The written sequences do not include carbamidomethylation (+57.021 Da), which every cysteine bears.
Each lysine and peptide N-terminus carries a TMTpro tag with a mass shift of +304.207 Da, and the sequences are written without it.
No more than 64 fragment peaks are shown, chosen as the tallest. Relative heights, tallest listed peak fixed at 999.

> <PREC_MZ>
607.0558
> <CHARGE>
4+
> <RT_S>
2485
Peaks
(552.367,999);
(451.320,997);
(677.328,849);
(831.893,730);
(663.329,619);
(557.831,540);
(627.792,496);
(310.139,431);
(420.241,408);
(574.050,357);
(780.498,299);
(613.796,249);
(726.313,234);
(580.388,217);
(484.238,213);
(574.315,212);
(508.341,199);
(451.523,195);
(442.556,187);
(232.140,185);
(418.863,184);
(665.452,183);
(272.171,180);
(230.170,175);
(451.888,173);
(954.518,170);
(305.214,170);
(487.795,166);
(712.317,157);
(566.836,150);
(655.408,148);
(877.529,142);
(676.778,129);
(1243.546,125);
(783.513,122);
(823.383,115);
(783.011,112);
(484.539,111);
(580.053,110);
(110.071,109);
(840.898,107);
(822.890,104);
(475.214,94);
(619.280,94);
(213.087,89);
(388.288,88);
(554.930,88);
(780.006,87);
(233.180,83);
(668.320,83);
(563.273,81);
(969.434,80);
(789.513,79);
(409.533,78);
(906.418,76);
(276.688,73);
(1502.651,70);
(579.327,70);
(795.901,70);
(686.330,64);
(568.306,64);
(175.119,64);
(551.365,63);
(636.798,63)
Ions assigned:
- y1, 451.320
- y2, 552.367
- y2 2+, 276.688
- y3, 665.452
- y5, 877.529
- y6 2+, 487.795
- b1, 420.241
- b8 2+, 676.778
- b8 3+, 451.523
- b9 2+, 726.313
- b6-H3PO4, 969.434
- b7-H3PO4 2+, 563.273
- b8-H3PO4 2+, 627.792
- b9-H3PO4 2+, 677.328
- b12-H3PO4 2+, 831.893
- int. PD, 213.087
- int. PPD, 310.139
- immonium H, 110.071
- whole tag, 305.214
Assignment: DHS[Phospho]NNDREVPPDLTK, probability 0.99
Chemical formula: C87[13C]14H164N25[15N]4O37P
Theoretical neutral mass: 2424.1932 Da
Precursor error: +0.4 ppm
Intensity explained: 49%
Species: Homo sapiens
Measured neutral mass: 2424.194 Da
Stretches of unproven order: H2-E8, P11-D12

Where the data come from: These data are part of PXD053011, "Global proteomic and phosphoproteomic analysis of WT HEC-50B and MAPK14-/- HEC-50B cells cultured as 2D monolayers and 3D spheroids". Organism of origin: Homo sapiens. The peptides result from digestion with trypsin. Precursors were fragmented using HCD; instrument: Orbitrap Exploris 480.